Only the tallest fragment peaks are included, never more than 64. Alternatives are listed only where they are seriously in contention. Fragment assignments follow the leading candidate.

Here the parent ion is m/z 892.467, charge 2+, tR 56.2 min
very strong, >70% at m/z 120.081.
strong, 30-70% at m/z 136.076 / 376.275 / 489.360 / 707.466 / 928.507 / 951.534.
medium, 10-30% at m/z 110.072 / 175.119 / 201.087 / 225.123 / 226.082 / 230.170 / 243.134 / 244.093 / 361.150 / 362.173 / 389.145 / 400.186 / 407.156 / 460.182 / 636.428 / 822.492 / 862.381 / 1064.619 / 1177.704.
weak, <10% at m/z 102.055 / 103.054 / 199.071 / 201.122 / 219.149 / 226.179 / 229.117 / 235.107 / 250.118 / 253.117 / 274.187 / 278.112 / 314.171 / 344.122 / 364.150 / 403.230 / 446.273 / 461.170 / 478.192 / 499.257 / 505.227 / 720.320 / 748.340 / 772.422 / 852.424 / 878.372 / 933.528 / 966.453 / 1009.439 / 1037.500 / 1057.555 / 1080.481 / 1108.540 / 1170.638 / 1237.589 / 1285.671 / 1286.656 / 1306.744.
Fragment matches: 102.055 -> a1, 120.081 -> imm. F, 136.076 -> imm. Y, 201.087 -> int(AE), 225.123 -> int(EL-H2O), 226.082 -> b2-H2O, 230.170 -> intact tag, 235.107 -> int(YA), 243.134 -> int(EL), 244.093 -> b2, 250.118 -> int(NY-CO), 278.112 -> int(NY), 314.171 -> int(AEL), 364.150 -> int(YAE), 376.275 -> y1, 389.145 -> b3-H2O, 407.156 -> b3, 460.182 -> b4-H2O, 461.170 -> b4-NH3, 478.192 -> b4, 489.360 -> y2, 636.428 -> y3, 707.466 -> y4, 720.320 -> b6, 822.492 -> y5, 933.528 -> y6-H2O, 951.534 -> y6, 1064.619 -> y7, 1177.704 -> y8, 1306.744 -> y9
Ranking:
1. ENYAELLEDAFLK(tmt) (almost certain, 99%)
Chemical formula: C79[13C]4H127N16[15N]O26 | Calculated mass: 1782.9243 Da | Intensity explained: 67% | Source protein: Collagen alpha-1(VI) chain (COL6A1, P12109) | Protein positions: 791-803 | Residues whose order the peaks leave open: E1-N2

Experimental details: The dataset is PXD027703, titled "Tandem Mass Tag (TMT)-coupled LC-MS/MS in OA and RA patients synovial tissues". Sample species: Homo sapiens. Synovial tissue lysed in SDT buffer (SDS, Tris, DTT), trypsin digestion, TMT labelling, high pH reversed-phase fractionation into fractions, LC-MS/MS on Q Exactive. Sample details: run type: fraction series; material: synovial tissue; mixed groups: rheumatoid arthritis pools and osteoarthritis pools; extract: high pH reversed-phase peptide fraction. Cleavage enzyme: trypsin. Note that the data were acquired on Q Exactive with HCD fragmentation.